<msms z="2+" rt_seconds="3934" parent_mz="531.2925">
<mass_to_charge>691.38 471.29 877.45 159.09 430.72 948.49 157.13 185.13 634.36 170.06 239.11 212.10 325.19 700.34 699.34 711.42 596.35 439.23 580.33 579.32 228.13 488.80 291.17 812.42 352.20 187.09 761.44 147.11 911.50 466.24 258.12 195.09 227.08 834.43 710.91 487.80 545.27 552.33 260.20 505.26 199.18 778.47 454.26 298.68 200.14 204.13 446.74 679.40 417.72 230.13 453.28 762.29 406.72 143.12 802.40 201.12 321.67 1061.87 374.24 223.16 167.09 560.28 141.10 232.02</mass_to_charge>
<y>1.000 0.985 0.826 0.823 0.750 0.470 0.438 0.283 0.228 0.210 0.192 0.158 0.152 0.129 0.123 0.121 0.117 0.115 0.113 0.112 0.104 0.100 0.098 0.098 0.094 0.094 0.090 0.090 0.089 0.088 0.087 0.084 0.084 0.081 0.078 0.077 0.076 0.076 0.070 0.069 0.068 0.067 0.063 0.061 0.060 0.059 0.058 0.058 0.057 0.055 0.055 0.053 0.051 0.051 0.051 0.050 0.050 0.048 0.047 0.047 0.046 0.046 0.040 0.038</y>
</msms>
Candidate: IAWGYPNLK - 99%
PTMs: none
Molecular formula: C52H76N12O12
Intensity explained: 67%
Bonds covered: 8 of 8
Species: Homo sapiens
Termini: one end was not made by the enzyme
Matched peaks: 147.11 y1+; 157.13 a2+; 159.09 immonium W; 185.13 b2+; 200.14 internal-NL-CO; 212.10 internal-PN; 228.13 internal-NL; 230.13 internal-AW-CO; 258.12 internal-AW; 260.20 y2+; 325.19 internal-PNL; 374.24 y3+; 430.72 y7-NH3++; 439.23 y7++; 454.26 y4-NH3+; 466.24 y8-NH3++; 471.29 y4+; 634.36 y5+; 691.38 y6+; 802.40 b7+; 877.45 y7+; 948.49 y8+

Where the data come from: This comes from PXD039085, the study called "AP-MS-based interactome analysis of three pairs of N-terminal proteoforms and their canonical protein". The sample was sourced from Homo sapiens. Cleaved with trypsin. Mass spectrometer Q Exactive HF, fragmentation HCD.